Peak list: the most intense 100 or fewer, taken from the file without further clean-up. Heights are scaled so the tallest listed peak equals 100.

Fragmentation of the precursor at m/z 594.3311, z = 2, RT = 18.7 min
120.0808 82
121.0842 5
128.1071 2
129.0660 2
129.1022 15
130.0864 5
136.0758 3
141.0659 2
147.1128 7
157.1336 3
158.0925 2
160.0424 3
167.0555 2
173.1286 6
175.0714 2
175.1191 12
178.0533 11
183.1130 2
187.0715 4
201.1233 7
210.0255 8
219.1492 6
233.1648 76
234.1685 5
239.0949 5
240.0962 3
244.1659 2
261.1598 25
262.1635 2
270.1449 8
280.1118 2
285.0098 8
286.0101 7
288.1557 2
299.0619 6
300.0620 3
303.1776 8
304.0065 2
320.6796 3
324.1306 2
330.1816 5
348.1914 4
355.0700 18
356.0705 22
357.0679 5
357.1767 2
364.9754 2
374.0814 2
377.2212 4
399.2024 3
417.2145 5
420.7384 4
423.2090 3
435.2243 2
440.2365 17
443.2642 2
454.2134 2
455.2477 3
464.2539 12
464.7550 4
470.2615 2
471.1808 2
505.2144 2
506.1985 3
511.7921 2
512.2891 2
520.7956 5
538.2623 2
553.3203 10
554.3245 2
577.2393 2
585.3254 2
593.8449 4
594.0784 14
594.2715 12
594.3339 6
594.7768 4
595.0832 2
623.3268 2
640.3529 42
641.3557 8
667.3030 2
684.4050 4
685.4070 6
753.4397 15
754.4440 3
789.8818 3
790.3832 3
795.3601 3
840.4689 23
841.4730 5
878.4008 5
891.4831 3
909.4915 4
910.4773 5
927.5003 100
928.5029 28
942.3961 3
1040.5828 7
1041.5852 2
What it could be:
  FLSSLSIHQR	0.99
Mods: none; Molecular formula: C53H86N16O15; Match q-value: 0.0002; Protein: Zinc finger protein 840 (ZNF840P, A6NDX5); Protein positions: 246-255; Residues the ladder does not order: none
Marked peaks: 120.0808: imm(F); 121.0842: imm(F) M+1; 158.0925: y1-NH3; 173.1286: internal-LS-CO; 175.0714: internal-SS; 175.1191: y1; 183.1130: internal-LS-H2O; 201.1233: internal-LS; 233.1648: a2; 234.1685: a2 M+1; 261.1598: b2; 262.1635: b2 M+1; 270.1449: internal-LSS-H2O; 288.1557: internal-LSS; 303.1776: y2; 320.6796: y5++; 330.1816: b3-H2O; 348.1914: b3; 377.2212: y6++; 417.2145: b4-H2O; 420.7384: y7++; 423.2090: y3-NH3; 435.2243: b4; 440.2365: y3; 455.2477: y8-H2O++; 464.2539: y8++; 464.7550: y8++ M+1; 511.7921: y9-H2O++; 512.2891: y9-H2O++ M+1; 520.7956: y9++; 553.3203: y4; 554.3245: y4 M+1; 585.3254: p-H2O++; 594.3339: p++; 623.3268: y5-NH3; 640.3529: y5; 641.3557: y5 M+1; 753.4397: y6; 754.4440: y6 M+1; 840.4689: y7; 841.4730: y7 M+1; 909.4915: y8-H2O; 910.4773: y8-NH3; 927.5003: y8; 928.5029: y8 M+1; 1040.5828: y9; 1041.5852: y9 M+1
Likely also present: FVM(+15.99)QEEFSR, 2+, precursor 594.77. Ions: 538.2623: y4; 667.3030: y5; 795.3601: y6; 942.3961: y7

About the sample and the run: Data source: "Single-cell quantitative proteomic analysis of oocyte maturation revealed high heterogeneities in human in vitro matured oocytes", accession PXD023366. The sample originates from Homo sapiens. Experimental condition: material: oocyte (single cell); time: germinal vesicle stage; treatment: none (immature). Cleaved with trypsin. Mass spectrometer Q Exactive HF, fragmentation HCD.